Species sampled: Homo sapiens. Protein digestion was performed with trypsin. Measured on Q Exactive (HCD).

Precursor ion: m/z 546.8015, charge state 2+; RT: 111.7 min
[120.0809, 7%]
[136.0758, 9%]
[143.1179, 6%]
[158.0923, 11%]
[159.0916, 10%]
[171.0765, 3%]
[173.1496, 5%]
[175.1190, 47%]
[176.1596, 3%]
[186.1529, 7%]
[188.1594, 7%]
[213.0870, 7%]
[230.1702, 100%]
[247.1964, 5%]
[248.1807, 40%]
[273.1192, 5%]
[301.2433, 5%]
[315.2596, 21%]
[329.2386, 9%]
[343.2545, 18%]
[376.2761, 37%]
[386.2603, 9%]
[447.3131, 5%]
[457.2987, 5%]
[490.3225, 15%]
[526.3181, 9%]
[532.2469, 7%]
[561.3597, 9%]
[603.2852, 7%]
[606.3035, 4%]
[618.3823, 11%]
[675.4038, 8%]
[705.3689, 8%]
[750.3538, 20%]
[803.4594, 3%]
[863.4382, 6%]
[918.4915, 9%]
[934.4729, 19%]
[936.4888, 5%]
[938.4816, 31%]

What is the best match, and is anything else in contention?
* (+229.16)-IFAGGQDR (confidence 99%)

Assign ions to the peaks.
| m/z | ion |
|---|---|
| 230.1702 | whole tag |
| 175.1190 | y1+ |
| 315.2596 | a1+ |
| 750.3538 | y7+ |
| 343.2545 | b1+ |
| 490.3225 | b2+ |
| 158.0923 | y1-NH3+ |
| 618.3823 | b4+ |
| 561.3597 | b3+ |
| 918.4915 | b7+ |
| 675.4038 | b5+ |
| 603.2852 | y6+ |
| 532.2469 | y5+ |
| 120.0809 | immonium F |
| 273.1192 | y2-NH3+ |
| 803.4594 | b6+ |

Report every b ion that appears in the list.
b1, b2, b3, b4, b5, b6 and b7.

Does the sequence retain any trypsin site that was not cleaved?
There are none.

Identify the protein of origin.
Poly(rC)-binding protein 2 (PCBP2, Q15366), residues 192 to 199.

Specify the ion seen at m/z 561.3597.
m/z 561.3597 is due to b3+, that is, the first 3 residues (IFA), charge 1+.